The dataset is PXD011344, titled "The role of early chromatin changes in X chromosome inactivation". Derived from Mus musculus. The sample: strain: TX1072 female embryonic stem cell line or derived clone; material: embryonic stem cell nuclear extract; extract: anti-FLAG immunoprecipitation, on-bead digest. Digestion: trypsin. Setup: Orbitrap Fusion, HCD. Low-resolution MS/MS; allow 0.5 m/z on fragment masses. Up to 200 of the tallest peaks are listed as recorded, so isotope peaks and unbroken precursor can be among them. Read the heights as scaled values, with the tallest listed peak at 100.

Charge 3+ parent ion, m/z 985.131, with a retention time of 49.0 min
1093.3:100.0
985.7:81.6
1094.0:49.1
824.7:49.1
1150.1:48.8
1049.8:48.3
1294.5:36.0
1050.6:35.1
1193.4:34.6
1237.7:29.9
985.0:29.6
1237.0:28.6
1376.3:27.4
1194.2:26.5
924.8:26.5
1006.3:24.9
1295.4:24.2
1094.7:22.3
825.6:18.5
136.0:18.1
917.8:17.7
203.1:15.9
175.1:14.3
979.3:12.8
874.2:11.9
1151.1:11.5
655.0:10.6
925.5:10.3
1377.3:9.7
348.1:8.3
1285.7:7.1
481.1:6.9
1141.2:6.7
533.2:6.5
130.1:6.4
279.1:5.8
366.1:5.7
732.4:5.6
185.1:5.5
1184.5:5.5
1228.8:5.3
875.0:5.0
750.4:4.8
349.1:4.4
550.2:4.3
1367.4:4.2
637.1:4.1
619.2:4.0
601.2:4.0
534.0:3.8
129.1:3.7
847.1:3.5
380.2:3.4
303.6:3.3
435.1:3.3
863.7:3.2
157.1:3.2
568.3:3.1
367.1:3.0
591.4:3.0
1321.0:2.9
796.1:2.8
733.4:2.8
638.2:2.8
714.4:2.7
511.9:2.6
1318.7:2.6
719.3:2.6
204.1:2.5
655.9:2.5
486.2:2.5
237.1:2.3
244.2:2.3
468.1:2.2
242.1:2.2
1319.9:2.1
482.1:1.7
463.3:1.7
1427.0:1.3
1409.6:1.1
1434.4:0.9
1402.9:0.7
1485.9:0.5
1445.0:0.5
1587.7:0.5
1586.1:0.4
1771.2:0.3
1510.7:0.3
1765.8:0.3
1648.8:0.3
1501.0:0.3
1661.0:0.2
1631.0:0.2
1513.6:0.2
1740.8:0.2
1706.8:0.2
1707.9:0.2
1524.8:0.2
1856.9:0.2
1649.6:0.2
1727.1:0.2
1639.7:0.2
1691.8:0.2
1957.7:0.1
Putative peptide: TTYDSSLSSYTVPLEKDNSEEFRQ(deam)R [toss-up]; else TTYDSSLSSYTVPLEKDN(deam)SEEFRQR [long shot]
Too few site-determining ions to place the modification firmly.
Labelled peaks (top candidate):
  136.0 imm(Y)
  157.1 y1-H2O
  175.1 y1
  185.1 b2-H2O
  203.1 b2
  348.1 b3-H2O
  366.1 b3
  481.1 b4
  482.1 b4 13C
  568.3 b5
  591.4 y9^2+
  637.1 b6-H2O
  655.0 b6 or y10^2+
  719.3 y5-NH3
  750.4 b7-H2O
  824.7 y13^2+
  863.7 y22^3+
  874.2 y14^2+
  917.8 y23^3+
  924.8 y15^2+
  979.3 parent-H2O^3+
  1006.3 y16^2+
  1049.8 y17^2+
  1093.3 y18^2+
  1141.2 y19-H2O^2+
  1150.1 y19^2+
  1184.5 y20-H2O^2+
  1193.4 y20^2+
  1237.0 y21^2+
  1285.7 y22-H2O^2+
  1294.5 y22^2+
  1376.3 y23^2+
  1648.8 y13